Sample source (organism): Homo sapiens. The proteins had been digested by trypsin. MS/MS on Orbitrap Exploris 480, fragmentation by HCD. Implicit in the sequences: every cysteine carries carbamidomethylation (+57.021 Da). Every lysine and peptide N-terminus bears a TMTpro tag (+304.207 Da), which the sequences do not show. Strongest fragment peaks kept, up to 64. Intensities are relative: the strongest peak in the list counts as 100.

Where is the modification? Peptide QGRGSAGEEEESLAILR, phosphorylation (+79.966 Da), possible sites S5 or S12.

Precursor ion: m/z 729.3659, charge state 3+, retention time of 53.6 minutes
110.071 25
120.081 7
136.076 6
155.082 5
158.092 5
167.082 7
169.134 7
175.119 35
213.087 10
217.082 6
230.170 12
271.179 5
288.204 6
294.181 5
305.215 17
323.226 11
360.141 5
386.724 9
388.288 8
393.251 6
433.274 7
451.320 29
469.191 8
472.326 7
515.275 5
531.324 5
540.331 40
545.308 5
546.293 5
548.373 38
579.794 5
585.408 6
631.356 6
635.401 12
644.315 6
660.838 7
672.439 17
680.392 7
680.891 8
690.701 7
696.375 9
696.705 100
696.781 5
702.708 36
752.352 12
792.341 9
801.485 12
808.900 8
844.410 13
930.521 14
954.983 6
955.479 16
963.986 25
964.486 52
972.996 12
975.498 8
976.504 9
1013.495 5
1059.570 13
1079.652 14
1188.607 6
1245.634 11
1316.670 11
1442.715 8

Supporting ion data: y6 at 672.439, y8 at 930.521 and y9 at 1059.570. Fit: S5, not S12. Modified at S5: QGRGS[+79.9663]AGEEEESLAILR.

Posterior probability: 0.99
Labelled peaks: {"158.092": "y1-17", "175.119": "y1", "271.179": "y2-17", "288.204": "y2", "305.215": "tag ion", "386.724": "b5-98^2", "433.274": "b1", "472.326": "y4", "515.275": "b8-98^2", "579.794": "b9-98^2", "585.408": "y5", "644.315": "b10-98^2", "672.439": "y6", "696.705": "prec-98^3", "752.352": "b12-98^2", "792.341": "b12-18^2", "801.485": "y7", "808.900": "b13-98^2", "844.410": "b14-98^2", "930.521": "y8", "1059.570": "y9", "1188.607": "y10", "1245.634": "y11", "1316.670": "y12", "1442.715": "y14-98"}